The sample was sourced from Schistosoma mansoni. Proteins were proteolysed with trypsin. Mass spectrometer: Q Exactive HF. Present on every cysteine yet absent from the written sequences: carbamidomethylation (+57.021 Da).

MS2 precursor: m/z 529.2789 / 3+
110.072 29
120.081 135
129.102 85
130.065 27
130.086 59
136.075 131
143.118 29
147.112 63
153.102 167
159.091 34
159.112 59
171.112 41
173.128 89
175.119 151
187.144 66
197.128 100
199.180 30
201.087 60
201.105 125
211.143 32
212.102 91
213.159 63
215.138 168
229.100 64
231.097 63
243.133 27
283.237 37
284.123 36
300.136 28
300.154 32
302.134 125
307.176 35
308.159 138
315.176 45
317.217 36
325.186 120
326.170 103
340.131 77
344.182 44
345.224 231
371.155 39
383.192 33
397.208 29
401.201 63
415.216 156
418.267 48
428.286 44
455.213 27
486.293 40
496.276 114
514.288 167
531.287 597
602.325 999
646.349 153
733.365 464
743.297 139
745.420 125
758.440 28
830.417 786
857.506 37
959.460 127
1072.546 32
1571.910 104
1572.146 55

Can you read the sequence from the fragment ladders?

At charge 3+, a precursor m/z of 529.2789 gives a neutral mass of 1584.815 Da.

y ladder as read from the C-terminus, with water plus a proton (19.018) as the base:
y1 175.119: +156.101 = R
y3 345.224: +170.105 = possibly A + V, or G + L/I
y? 531.287: +186.063 = possibly W, or A + D, or E + G
y? 602.325: +71.038 = A
y? 733.365: +131.040 = M
y? 830.417: +97.052 = P
y? 959.460: +129.043 = E
y? 1072.546: +113.086 = L/I
Between the last y ion and the whole peptide (MH+): 513.28 = an unread stretch

b series (read from the N-terminus; start 1.007, a proton):
b2 215.138: +214.131 = possibly L/I + T
b3 344.182: +129.044 = E
b4 415.216: +71.034 = A
b5 514.288: +99.072 = V

What the steps support is <gap 214.131>EAVLEPMA<gap 186.063><gap 170.105>R; they leave the rest open. L is written for L/I.

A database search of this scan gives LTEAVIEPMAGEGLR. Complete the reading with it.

214.131 = LT (calculated 214.132)
186.063 = GE (calculated 186.064)
170.105 = GL (calculated 170.106)
Calculated mass 1584.818 Da; observed 1584.815 Da.

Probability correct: 0.99
Explained peaks:
| m/z | ion |
|---|---|
| 143.118 | int. AV-CO |
| 171.112 | int. AV |
| 175.119 | y(1) |
| 187.144 | a(2) |
| 197.128 | b(2)-H2O |
| 201.087 | int. EA |
| 201.105 | int. PM-CO |
| 213.159 | int. VI |
| 215.138 | b(2) |
| 229.100 | int. PM |
| 231.097 | int. TE |
| 243.133 | int. IE |
| 284.123 | int. TEA-H2O |
| 300.136 | int. PMA |
| 300.154 | int. EAV |
| 302.134 | int. TEA |
| 326.170 | b(3)-H2O |
| 344.182 | b(3) |
| 345.224 | y(3) |
| 397.208 | b(4)-H2O |
| 401.201 | int. TEAV |
| 415.216 | b(4) |
| 486.293 | a(5) |
| 496.276 | b(5)-H2O |
| 514.288 | b(5) |
| 531.287 | y(5) |
| 602.325 | y(6) |
| 733.365 | y(7) |
| 830.417 | y(8) |
| 959.460 | y(9) |
| 1072.546 | y(10) |
Likely also present: SPGEAWDVVNNTGLK (3+, m/z 529.60): y(1) 147.112, y(3) 317.217, b(4) 371.155, y(4) 418.267, y(6) 646.349, b(7) 743.297, y(7) 745.420